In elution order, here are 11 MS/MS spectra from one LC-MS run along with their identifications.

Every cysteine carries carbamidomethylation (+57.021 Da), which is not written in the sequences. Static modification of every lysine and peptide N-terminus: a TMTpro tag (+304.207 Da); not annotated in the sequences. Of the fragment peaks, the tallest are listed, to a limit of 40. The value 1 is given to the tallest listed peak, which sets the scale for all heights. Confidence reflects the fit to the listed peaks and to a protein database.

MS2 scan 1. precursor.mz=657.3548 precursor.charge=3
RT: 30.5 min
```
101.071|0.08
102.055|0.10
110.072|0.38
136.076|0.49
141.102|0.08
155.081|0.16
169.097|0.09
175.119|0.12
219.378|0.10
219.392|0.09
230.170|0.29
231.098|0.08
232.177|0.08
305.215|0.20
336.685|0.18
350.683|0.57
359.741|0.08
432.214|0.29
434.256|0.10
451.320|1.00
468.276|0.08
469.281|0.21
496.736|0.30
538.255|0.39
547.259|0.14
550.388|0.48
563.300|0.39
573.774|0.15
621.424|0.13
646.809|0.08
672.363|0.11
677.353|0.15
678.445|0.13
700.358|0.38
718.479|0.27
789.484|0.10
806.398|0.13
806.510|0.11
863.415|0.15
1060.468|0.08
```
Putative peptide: EEHYETAQQVK, almost certain, 99%
Molecular formula: C74[13C]14H138N18[15N]4O28
Precursor error: +1.2 ppm
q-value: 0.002
Source protein: ATP synthase subunit beta, chloroplastic (atpB, P19366)
Fragment annotation:
- 101.071: immonium Q
- 102.055: immonium E
- 110.072: immonium H
- 136.076: immonium Y
- 231.098: int ET
- 305.215: cleaved tag
- 350.683: b3²⁺
- 432.214: b4²⁺
- 434.256: b1
- 451.320: y1
- 496.736: b5²⁺
- 538.255: b6-H2O²⁺
- 547.259: b6²⁺
- 550.388: y2
- 563.300: b2
- 573.774: b7-H2O²⁺
- 646.809: b8²⁺
- 672.363: a3
- 678.445: y3
- 700.358: b3
- 789.484: y4-NH3
- 806.510: y4
- 863.415: b4

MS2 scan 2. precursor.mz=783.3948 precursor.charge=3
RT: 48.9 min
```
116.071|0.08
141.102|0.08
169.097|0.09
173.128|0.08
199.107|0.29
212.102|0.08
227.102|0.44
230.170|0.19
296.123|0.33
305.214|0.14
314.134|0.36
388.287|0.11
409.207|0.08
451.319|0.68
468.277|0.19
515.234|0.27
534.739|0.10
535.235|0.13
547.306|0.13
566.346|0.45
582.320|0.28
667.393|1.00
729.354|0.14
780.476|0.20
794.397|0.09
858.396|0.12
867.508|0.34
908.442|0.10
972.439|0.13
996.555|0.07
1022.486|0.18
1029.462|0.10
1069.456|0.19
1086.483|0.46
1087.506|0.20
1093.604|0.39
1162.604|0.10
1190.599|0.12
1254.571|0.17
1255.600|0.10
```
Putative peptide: YNM(+15.99)ENGGPAPESITDK at M+1, almost certain, 99%
Molecular formula: C88[13C]14H161N21[15N]4O35S
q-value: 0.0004
Fragment annotation:
- 141.102: int PA-CO
- 169.097: int PA
- 199.107: int PE-CO
- 212.102: int GGP
- 227.102: int PE
- 296.123: int PES-H2O
- 305.214: cleaved tag
- 314.134: int PES
- 451.319: y1
- 468.277: b1
- 547.306: y7²⁺
- 566.346: y2
- 582.320: b2
- 667.393: y3
- 729.354: b3
- 780.476: y4
- 794.397: b4-CH4SO
- 858.396: b4
- 867.508: y5
- 908.442: b5-CH4SO
- 972.439: b5
- 996.555: y6
- 1022.486: b7-CH4SO
- 1029.462: b6
- 1069.456: b7-NH3
- 1086.483: b7
- 1093.604: y7
- 1254.571: b9

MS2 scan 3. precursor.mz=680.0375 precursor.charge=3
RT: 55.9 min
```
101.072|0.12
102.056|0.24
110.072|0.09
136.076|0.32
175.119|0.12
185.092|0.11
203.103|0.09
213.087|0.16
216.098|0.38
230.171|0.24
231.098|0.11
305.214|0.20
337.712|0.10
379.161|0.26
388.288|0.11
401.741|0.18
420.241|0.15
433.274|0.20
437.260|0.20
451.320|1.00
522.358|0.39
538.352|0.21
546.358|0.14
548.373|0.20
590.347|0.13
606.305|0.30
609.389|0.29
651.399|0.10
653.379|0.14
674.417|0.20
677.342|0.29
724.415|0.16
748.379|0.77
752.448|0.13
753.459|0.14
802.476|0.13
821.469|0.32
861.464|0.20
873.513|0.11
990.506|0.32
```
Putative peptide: DAN(+0.98)AALEINPDSAK, almost certain, 98%
Molecular formula: C75[13C]14H146N18[15N]4O31
Precursor error: +1.5 ppm
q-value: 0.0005
Fragment annotation:
- 102.056: immonium E
- 185.092: int PD-CO
- 213.087: int PD
- 305.214: cleaved tag
- 420.241: b1
- 451.320: y1
- 522.358: y2
- 606.305: b3
- 609.389: y3
- 677.342: b4
- 724.415: y4
- 748.379: b5
- 821.469: y5
- 861.464: b6
- 990.506: b7

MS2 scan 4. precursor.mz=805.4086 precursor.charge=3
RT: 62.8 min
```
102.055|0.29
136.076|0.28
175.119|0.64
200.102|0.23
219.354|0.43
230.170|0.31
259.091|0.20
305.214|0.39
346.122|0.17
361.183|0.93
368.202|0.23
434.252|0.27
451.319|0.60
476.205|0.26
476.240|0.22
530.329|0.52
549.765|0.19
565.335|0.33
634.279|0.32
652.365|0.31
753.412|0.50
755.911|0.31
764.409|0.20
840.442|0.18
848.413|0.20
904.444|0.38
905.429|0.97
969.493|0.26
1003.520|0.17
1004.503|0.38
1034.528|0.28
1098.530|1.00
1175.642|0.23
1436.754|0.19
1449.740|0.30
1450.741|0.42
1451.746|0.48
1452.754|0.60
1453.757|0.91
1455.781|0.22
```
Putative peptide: M(+15.99)ISTSEEIAQVGTISAN(+0.98)GER, almost certain, 98%
Molecular formula: C93[13C]7H169N25[15N]2O39S
Precursor error: +3.0 ppm
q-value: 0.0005
Fragment annotation:
- 102.055: immonium E
- 175.119: y1
- 200.102: int AQ
- 259.091: int EE
- 305.214: cleaved tag
- 346.122: int SEE
- 361.183: y3
- 476.205: y4
- 565.335: b2
- 634.279: y6
- 652.365: b3
- 753.412: b4
- 840.442: b5
- 848.413: y8
- 905.429: y9
- 969.493: b6
- 1004.503: y10
- 1034.528: b7-CH4SO
- 1098.530: b7

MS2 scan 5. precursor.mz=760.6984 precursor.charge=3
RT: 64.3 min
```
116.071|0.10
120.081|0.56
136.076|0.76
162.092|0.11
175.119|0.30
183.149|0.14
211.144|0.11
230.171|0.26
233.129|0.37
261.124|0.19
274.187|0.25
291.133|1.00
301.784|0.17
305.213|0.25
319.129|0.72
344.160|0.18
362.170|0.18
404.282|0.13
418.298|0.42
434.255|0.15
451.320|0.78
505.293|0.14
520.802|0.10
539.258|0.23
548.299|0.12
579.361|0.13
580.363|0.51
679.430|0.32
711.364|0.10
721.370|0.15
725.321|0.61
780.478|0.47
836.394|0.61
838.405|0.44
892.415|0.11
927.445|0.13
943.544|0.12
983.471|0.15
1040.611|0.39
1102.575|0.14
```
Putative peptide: EATDDFGSNSLIGEGSYGR at M+1, almost certain, 98%
Molecular formula: C90[13C]7H148N24[15N]2O37
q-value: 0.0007
Fragment annotation:
- 120.081: immonium F
- 136.076: immonium Y
- 175.119: y1
- 261.124: y5-H2O²⁺
- 305.213: cleaved tag
- 434.255: b1
- 505.293: b2
- 539.258: y5
- 721.370: b4
- 725.321: y7
- 836.394: b5
- 838.405: y8
- 983.471: b6

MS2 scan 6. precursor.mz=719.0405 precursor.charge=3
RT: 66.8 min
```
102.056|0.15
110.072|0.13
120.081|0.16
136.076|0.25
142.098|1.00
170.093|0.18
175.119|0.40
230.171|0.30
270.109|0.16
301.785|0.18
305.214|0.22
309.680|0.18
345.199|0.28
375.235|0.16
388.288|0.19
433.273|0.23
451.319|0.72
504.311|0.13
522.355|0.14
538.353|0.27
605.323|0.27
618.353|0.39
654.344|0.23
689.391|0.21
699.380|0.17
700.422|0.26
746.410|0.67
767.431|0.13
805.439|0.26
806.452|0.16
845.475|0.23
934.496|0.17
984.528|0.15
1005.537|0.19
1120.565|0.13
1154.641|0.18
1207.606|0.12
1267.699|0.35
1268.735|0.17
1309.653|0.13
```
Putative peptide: QANAGVTSDAESITESLR at M+2, almost certain, 99%
Molecular formula: C82[13C]7H150N24[15N]2O35
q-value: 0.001
Fragment annotation:
- 102.056: immonium E
- 175.119: y1
- 305.214: cleaved tag
- 375.235: y3
- 433.273: b1
- 504.311: b2
- 605.323: y5
- 618.353: b3
- 689.391: b4
- 746.410: b5
- 805.439: y7
- 845.475: b6

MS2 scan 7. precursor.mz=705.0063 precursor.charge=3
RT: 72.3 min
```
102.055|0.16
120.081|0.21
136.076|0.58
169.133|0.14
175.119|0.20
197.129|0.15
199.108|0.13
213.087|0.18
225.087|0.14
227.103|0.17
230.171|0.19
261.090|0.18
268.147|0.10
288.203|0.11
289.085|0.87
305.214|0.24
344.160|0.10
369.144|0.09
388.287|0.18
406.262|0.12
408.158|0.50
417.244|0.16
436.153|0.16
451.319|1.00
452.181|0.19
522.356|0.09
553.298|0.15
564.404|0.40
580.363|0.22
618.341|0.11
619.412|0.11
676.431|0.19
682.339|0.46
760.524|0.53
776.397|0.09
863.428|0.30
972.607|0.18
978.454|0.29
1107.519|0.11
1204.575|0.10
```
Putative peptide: TM(+15.99)EINPEN(+0.98)SIMDELR, highly likely, 95%
Molecular formula: C81[13C]7H146N20[15N]2O33S2
Precursor error: -3.3 ppm
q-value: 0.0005
Fragment annotation:
- 102.055: immonium E
- 175.119: y1
- 288.203: y2
- 305.214: cleaved tag
- 406.262: b1
- 417.244: y3
- 553.298: b2
- 618.341: b3-CH4SO
- 682.339: b3
- 776.397: y6
- 863.428: y7
- 978.454: y8

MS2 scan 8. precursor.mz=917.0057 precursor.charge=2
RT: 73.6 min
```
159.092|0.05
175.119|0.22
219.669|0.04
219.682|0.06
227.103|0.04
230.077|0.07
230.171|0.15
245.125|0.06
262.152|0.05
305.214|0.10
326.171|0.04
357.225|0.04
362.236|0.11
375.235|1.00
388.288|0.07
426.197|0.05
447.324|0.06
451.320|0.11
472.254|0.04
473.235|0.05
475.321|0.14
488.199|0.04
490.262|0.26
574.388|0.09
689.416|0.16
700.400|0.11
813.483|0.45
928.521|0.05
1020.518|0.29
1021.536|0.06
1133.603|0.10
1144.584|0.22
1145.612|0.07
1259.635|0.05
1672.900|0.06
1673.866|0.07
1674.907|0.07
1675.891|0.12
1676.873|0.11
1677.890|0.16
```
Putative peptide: GIVDSEDLPLN(+0.98)ISR, almost certain, 99%
Molecular formula: C73[13C]7H134N18[15N]2O28
Precursor error: +6.4 ppm
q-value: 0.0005
Fragment annotation:
- 175.119: y1
- 245.125: y2-NH3
- 262.152: y2
- 305.214: cleaved tag
- 326.171: int DLP
- 357.225: y3-H2O
- 362.236: b1
- 375.235: y3
- 447.324: a2
- 472.254: y4-H2O
- 473.235: y4-NH3
- 475.321: b2
- 490.262: y4
- 574.388: b3
- 689.416: b4
- 700.400: y6
- 813.483: y7
- 1020.518: b7
- 1133.603: b8
- 1144.584: y10

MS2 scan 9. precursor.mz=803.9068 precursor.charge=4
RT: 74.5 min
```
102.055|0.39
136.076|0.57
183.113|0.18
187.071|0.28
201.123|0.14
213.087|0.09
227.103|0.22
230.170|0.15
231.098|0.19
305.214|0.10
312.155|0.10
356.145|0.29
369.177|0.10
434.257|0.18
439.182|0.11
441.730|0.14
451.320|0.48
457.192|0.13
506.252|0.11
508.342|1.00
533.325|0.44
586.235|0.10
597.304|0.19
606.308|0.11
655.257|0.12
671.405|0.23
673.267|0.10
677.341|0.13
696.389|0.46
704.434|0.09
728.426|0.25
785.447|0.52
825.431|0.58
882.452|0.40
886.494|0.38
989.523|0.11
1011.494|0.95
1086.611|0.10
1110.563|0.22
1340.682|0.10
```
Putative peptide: EVYEGEVTELSPEETESLTGGYGK at M+1, almost certain, 99%
Molecular formula: C128[13C]14H221N27[15N]4O52
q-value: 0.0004
Fragment annotation:
- 102.055: immonium E
- 136.076: immonium Y
- 183.113: int VT-H2O
- 187.071: int EG
- 201.123: int VT
- 213.087: int TE-H2O
- 227.103: int PE
- 231.098: int TE
- 305.214: cleaved tag
- 356.145: int PEE
- 434.257: b1
- 451.320: y1
- 457.192: int PEET
- 508.342: y2
- 533.325: b2
- 586.235: int PEETE
- 671.405: y3
- 673.267: int PEETES
- 696.389: b3
- 728.426: y4
- 785.447: y5
- 825.431: b4
- 882.452: b5
- 886.494: y6
- 1011.494: b6
- 1086.611: y8
- 1110.563: b7

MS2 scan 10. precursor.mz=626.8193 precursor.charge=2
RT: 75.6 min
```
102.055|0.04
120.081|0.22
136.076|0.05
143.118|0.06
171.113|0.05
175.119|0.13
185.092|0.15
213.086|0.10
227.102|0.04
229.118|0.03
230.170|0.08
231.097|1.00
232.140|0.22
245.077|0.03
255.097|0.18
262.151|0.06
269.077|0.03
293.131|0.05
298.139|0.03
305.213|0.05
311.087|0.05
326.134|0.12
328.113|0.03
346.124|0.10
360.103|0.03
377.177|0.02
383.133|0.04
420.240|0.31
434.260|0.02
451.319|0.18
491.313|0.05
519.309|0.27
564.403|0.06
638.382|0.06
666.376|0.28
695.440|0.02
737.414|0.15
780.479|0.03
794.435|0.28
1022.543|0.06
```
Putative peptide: DVFAGIDPD, almost certain, 99%
Molecular formula: C50[13C]7H86N10[15N]2O19
Precursor error: -5.4 ppm
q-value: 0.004
Source protein: Photosystem II CP47 reaction center protein (psbB, P56777)
Fragment annotation:
- 120.081: immonium F
- 143.118: int GI-CO
- 171.113: int GI
- 213.086: y2-H2O
- 229.118: int ID
- 231.097: y2
- 305.213: cleaved tag
- 328.113: y3-H2O
- 346.124: y3
- 420.240: b1
- 491.313: a2
- 519.309: b2
- 638.382: a3
- 666.376: b3
- 737.414: b4
- 794.435: b5
- 1022.543: b7

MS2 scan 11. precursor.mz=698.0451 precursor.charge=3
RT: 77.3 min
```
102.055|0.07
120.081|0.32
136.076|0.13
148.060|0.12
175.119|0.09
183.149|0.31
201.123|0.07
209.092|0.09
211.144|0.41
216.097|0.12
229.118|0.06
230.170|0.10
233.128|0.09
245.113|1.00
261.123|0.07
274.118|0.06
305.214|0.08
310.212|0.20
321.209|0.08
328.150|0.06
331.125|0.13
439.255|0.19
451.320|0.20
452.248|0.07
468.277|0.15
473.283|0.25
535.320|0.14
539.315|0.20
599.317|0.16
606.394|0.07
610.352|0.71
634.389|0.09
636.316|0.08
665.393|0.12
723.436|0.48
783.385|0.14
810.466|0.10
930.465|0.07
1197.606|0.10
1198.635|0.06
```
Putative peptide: YAAISQDSGLVPIVEPE, almost certain, 99%
Molecular formula: C88[13C]7H151N19[15N]2O31
Precursor error: +3.5 ppm
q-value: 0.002
Fragment annotation:
- 102.055: immonium E
- 136.076: immonium Y
- 148.060: y1
- 183.149: int PI-CO
- 201.123: int IS
- 211.144: int PI
- 216.097: int SQ
- 229.118: int VE
- 245.113: y2
- 305.214: cleaved tag
- 310.212: int LVP
- 331.125: int SQD
- 439.255: int PIVE
- 468.277: b1
- 539.315: b2
- 610.352: b3
- 723.436: b4
- 810.466: b5
- 1197.606: b9

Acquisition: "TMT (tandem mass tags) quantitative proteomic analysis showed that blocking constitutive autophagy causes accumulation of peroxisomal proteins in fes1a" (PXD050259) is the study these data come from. Origin (species): Arabidopsis thaliana. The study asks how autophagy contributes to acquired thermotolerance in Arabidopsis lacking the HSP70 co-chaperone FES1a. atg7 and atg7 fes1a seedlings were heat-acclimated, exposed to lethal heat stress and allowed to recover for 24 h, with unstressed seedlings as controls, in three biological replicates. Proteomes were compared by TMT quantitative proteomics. The sample: material: seedlings; medium: MS solid medium. The digesting enzyme was trypsin. Which instrument and fragmentation? Q Exactive HF and HCD.